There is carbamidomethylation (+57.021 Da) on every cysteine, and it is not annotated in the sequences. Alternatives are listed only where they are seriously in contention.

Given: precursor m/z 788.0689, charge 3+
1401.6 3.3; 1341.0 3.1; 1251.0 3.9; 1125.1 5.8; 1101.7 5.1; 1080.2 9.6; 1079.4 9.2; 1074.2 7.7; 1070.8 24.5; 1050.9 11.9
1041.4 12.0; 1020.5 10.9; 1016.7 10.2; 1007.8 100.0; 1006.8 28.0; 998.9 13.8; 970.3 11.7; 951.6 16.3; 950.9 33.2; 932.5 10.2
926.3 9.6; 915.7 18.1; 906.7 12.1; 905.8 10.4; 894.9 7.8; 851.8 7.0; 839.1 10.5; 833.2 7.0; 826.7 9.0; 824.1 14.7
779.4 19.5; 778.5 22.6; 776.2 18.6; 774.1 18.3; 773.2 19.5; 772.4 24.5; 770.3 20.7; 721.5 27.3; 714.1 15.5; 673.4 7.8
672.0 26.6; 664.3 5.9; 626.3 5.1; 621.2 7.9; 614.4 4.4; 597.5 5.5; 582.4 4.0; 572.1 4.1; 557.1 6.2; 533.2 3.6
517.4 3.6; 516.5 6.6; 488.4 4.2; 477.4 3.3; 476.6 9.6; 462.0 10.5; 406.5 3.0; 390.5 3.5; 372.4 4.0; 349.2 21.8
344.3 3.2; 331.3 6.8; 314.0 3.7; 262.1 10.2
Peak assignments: b20^2 at 1007.8; b19^2 at 950.9; b14^2 at 672.0; b22-H2O^2 at 1070.8; y3 at 349.2; b18^2 at 915.7; b18-H2O^2 or y8 at 906.7; b11 at 1041.4; b21^2 at 1050.9; b10 at 970.3; y9 at 1020.5; y4 at 462.0; y2 at 262.1; b22^2 at 1079.4; b6 at 626.3; y5 at 533.2
Best hit: IQTSPVTATAAAETNPLYAISGW (confidence 90%)
Mods: none | Monoisotopic mass: 2361.1852 Da | Error: -0.2 ppm | Bond coverage: 9 of 22 | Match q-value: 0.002 | Source protein: Phycocyanobilin lyase subunit CpcS (cpcS, A8HTM2) | Position in protein: 176-198 | Neutral mass: 2361.185 Da | Order taken from the database: I1-V6, T7-A10, A12-T14, N15-Y18

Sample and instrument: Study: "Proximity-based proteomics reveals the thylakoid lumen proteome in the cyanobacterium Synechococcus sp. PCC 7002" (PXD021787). Species listed for the study: Synechococcus sp. and Picosynechococcus sp. PCC 7002. Proteolytic enzyme: trypsin. Mass spectrometer used: Q Exactive HF-X. Fragments were measured at unit resolution, so match them within 0.5 m/z.